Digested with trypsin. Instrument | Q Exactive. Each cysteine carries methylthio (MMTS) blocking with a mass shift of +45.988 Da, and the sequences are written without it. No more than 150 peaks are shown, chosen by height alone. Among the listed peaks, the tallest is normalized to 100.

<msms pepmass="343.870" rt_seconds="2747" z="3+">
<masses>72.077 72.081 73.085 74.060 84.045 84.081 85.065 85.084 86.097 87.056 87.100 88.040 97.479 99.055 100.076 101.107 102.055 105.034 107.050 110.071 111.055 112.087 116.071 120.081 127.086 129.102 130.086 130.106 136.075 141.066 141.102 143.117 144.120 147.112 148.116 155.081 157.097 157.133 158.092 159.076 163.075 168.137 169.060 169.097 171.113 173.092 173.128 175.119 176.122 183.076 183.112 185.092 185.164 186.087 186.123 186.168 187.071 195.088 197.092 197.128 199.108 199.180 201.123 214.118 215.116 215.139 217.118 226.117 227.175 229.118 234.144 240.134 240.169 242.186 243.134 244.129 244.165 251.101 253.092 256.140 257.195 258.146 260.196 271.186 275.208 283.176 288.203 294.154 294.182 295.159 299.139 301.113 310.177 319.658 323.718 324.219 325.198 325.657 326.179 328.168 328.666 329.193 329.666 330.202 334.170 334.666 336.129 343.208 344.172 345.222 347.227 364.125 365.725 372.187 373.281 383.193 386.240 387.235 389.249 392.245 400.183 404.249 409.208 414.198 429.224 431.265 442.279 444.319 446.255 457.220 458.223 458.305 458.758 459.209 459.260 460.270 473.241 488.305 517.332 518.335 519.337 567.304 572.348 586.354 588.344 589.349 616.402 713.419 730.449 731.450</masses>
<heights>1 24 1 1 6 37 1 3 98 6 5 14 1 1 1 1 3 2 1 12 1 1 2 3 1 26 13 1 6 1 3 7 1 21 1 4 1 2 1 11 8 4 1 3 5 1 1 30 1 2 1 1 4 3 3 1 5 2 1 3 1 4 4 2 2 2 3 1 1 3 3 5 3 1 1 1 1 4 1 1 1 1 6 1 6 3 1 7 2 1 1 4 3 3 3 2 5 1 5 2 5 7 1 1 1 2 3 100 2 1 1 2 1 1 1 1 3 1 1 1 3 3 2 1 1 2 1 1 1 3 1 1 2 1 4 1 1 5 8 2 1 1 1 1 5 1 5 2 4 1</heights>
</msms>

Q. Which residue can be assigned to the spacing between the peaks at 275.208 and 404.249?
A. A gap of 129.041 fits glutamate (E), residue mass 129.043.

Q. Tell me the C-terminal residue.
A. It is lysine (K).

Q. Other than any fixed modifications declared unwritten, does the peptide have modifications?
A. None to report.

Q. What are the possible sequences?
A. IDANVIEKK [0.99]

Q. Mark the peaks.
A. 72.081 is V immonium, 73.085 is V immonium 13C, 74.060 is y1^2, 84.045 is E-H2O immonium, 84.081 is K-NH3 immonium, 85.084 is K-NH3 immonium 13C, 86.097 is L/I immonium, 87.056 is N immonium, 87.100 is L/I immonium 13C, 88.040 is D immonium, 101.107 is K immonium, 102.055 is E immonium, 129.102 is y1-H2O, 130.086 is y1-NH3, 130.106 is y1-H2O 13C, 147.112 is y1, 148.116 is y1 13C, 201.123 is a2, 229.118 is b2, 257.195 is y2-H2O, 275.208 is y2, 301.113 is int(DAN), 365.725 is y6^2, 386.240 is y3-H2O, 400.183 is int(DANV), 404.249 is y3, 414.198 is b4, 458.758 is y8^2, 517.332 is y4, 518.335 is y4 13C, 519.337 is y4 13C2, 616.402 is y5, 713.419 is y6-NH3, 730.449 is y6, 731.450 is y6 13C

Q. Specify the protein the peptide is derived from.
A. Uridine permease (FUI1, P38196), residues 44 to 52.

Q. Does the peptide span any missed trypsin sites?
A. Total missed: 1 (after K8).

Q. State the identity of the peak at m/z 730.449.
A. The peak at m/z 730.449 belongs to y6, i.e. the last 6 residues (NVIEKK), charge 1+.

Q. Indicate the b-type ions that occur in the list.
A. b2 and b4.